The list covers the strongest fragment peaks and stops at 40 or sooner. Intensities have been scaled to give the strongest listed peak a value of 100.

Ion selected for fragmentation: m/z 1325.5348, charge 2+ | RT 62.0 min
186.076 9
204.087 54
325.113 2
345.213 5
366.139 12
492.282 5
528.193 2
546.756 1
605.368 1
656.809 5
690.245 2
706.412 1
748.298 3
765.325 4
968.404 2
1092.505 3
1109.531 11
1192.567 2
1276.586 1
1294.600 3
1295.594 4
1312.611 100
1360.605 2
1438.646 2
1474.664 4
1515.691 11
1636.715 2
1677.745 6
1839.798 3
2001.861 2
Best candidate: C[+57.0215]N[+1540.5285]ETLFPTK
Chance of being right: 90%
Modified residues: carbamidomethylation on C1 and an N-glycan of composition HexNAc2Hex7 on N2
Chemical formula: C106H172N14O61S
Error: +1.6 ppm
Backbone bonds with an ion: 4 of 8
Protein's organism: Drosophila melanogaster
Observed mass: 2649.055 Da
Explained peaks: 186.08 (ox HexNAc-H2O), 204.09 (ox HexNAc), 345.21 (y3+), 366.14 (ox HexHexNAc), 492.28 (y4+), 528.19 (ox Hex2HexNAc), 605.37 (y5+), 656.81 (Y1++), 706.41 (y6+), 748.30 (b6-NH3+), 765.33 (b6+), 1109.53 (Y0+), 1312.61 (Y1+), 1515.69 (Y2+), 1677.75 (Y3+), 1839.80 (Y4+), 2001.86 (Y5+)

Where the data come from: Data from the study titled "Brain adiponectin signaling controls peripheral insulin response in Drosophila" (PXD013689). The sample was taken from Drosophila melanogaster. Conditions of this sample: material: whole larvae lysate; extract: anti-Myc immunoprecipitation. For digestion, trypsin was used. Mass spectrometer used: Q Exactive.